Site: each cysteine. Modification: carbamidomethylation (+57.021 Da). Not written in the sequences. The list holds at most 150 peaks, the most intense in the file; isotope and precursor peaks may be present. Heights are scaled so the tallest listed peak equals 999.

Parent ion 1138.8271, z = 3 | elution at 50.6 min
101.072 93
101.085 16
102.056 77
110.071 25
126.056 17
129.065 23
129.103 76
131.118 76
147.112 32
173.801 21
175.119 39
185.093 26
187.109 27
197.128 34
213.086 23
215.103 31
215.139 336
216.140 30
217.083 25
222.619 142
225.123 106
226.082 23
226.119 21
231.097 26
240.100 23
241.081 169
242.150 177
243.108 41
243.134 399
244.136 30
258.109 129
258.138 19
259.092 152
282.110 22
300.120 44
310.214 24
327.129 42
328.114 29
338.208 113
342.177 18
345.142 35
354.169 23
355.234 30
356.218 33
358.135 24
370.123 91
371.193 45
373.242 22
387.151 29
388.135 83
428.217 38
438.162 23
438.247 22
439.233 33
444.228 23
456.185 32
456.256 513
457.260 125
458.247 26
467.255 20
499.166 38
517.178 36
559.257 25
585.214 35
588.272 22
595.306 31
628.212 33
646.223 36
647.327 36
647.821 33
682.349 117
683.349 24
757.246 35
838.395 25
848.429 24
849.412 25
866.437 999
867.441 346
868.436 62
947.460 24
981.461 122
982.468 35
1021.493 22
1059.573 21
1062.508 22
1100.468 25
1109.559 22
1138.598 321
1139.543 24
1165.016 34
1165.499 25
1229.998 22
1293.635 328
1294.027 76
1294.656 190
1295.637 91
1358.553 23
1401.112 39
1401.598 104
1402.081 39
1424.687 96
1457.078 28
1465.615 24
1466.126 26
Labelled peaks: 175.119 y1, 456.256 y4, 682.349 y6, 866.437 y8, 981.461 y9, 1109.559 y10, 1293.635 y12, 647.327 y12^2, 1424.687 y13, 1465.615 y25^2, 243.134 b2, 356.218 b3, 342.177 y3-17, 438.247 y4-18, 439.233 y4-17, 848.429 y8-18, 849.412 y8-17, 1457.078 y25-17^2, 225.123 b2-18, 338.208 b3-18, 467.255 b4-17, 595.306 b5-18, 102.056 a1, 215.139 a2, 185.093 internal PS, 213.086 internal DP, 217.083 internal ES, 231.097 internal EE-28, 240.100 internal QE-18, 241.081 internal EE-18, 242.150 internal LQ, 258.109 internal QE, 259.092 internal EE, 282.110 internal DPS-18, 300.120 internal DPS, 327.129 internal QES-18, 345.142 internal QES, 355.234 internal LLQ, 370.123 internal EEE-18, 371.193 internal LQE, 387.151 internal QEE, 388.135 internal EEE, 428.217 internal PSKD, 444.228 internal MPSK, 517.178 internal EEEE, 101.072 imm Q, 216.140 a2 13C, 244.136 b2 13C, 457.260 y4 13C, 683.349 y6 13C, 867.441 y8 13C, 868.436 y8 13C2, 982.468 y9 13C, 1466.126 y25^2 13C
Rank 1: ELLQESQEEEEEEEEEMPSKDPSPEPPSR selected as M+1, likely; alternatively ELLQESQ[+0.9840]EEEEEEEEEMPSKDPSPEPPSR, unlikely
Protein match: Prolyl 3-hydroxylase 3 (P3H3, Q8IVL6); Protein positions: 689-717; Protein's organism: Homo sapiens; Precursor neutral mass: 3413.459 Da (M+1 peak)

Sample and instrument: The origin of the sample is Homo sapiens. Recorded for this sample: material: kidney tissue; method: LC-MS/MS, Q Exactive HF. Digestion: trypsin. For these spectra the fragmentation method was HCD.